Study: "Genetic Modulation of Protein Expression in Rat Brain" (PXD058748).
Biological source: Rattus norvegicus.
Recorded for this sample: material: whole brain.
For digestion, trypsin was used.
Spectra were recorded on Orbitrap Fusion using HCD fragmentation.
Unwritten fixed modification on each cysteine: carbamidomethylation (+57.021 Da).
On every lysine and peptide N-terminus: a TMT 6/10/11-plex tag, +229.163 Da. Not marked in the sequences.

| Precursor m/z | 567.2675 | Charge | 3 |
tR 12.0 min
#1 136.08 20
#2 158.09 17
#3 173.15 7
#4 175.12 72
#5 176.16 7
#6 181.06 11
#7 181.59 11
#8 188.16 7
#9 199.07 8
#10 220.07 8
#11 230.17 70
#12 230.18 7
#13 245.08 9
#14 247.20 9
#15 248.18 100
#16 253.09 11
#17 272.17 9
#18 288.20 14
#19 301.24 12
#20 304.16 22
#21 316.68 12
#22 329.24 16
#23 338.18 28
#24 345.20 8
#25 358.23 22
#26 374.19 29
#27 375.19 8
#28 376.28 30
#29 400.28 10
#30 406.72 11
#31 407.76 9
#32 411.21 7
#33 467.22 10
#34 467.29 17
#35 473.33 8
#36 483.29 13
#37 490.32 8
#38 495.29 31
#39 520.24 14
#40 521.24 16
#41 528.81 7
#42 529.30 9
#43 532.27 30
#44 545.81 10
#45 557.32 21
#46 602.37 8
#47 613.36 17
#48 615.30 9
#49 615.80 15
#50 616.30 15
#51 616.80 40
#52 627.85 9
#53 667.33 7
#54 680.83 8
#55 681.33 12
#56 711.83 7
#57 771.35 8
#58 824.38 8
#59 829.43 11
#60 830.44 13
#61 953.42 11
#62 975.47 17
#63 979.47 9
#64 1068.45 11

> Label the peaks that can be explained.
m/z 175.12: y1
m/z 288.20: y2
m/z 532.27: y4
m/z 824.38: y6
m/z 953.42: y7
m/z 1068.45: y8
m/z 358.23: b1
m/z 495.29: b2
m/z 316.68: b3++
m/z 374.19: b4++
m/z 158.09: y1-NH3
m/z 467.29: a2
m/z 136.08: Imm-Y
m/z 230.17: cleaved tag

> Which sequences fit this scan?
{"QHHDEYEDEIR": "99%"}